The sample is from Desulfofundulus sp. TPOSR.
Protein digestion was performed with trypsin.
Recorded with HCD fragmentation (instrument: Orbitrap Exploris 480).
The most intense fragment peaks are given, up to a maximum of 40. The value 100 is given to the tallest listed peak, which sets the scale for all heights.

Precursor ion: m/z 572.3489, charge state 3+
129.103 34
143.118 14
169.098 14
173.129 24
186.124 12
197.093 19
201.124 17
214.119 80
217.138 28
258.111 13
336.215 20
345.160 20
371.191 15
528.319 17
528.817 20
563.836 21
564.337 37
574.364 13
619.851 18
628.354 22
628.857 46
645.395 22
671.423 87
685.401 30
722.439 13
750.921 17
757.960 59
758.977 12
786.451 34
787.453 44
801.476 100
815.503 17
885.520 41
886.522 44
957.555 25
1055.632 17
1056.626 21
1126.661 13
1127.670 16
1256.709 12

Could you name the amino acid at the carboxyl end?
K = lysine.

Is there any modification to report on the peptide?
Nope.

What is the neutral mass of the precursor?
1714.025 Da, i.e. (m/z − 1.00728) × 3.

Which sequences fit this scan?
LSAVRPYLGLAEKLGK
Match confidence: very strong, 99%

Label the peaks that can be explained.
129.103 y1-H2O, 173.129 a2, 186.124 y2-H2O, 201.124 b2, 574.364 y5, 645.395 y6, 722.439 y13^2+, 757.960 y14^2+, 787.453 b7, 801.476 y15^2+, 815.503 y8, 957.555 b9